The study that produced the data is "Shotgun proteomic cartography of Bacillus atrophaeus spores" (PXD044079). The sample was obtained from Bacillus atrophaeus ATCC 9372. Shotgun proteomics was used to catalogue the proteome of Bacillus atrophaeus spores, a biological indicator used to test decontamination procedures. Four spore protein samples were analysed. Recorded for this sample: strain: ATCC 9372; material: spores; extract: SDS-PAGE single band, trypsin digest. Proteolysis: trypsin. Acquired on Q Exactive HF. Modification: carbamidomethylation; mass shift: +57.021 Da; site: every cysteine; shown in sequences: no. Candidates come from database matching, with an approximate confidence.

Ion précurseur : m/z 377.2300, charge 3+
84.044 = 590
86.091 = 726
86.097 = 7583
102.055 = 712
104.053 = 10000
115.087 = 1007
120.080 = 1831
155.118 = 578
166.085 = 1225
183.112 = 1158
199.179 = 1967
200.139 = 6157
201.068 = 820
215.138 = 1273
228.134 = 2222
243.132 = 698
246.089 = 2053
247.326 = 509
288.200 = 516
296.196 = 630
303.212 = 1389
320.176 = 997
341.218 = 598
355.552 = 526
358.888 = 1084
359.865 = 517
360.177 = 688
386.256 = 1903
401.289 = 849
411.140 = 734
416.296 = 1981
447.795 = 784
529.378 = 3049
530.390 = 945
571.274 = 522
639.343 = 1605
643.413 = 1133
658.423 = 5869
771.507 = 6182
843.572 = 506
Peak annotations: 303.21 = y2 +RK, 416.30 = y3 +I, 529.38 = y4 +L, 658.42 = y5 +E, 771.51 = y6 +L, 386.26 = y6^2+, 246.09 = b2 +MN, 200.14 = y3-17^2+, 215.14 = int(LE-28), 228.13 = int(NI), 243.13 = int(LE), 341.22 = int(NIL), 84.04 = immonium E-18, 86.10 = immonium L/I, 102.06 = immonium E, 104.05 = immonium M
Matches:
1. MNILELIRK (99%)
Modified residues: none
Chemical formula: C50H92N14O13S
Monoisotopic mass: 1128.6689 Da
Error: -0.6 ppm
Matched intensity: 71%
Bonds covered: 6 of 8
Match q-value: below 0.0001
Neutral mass: 1128.668 Da
Stretches of unproven order: M1-N2, R8-K9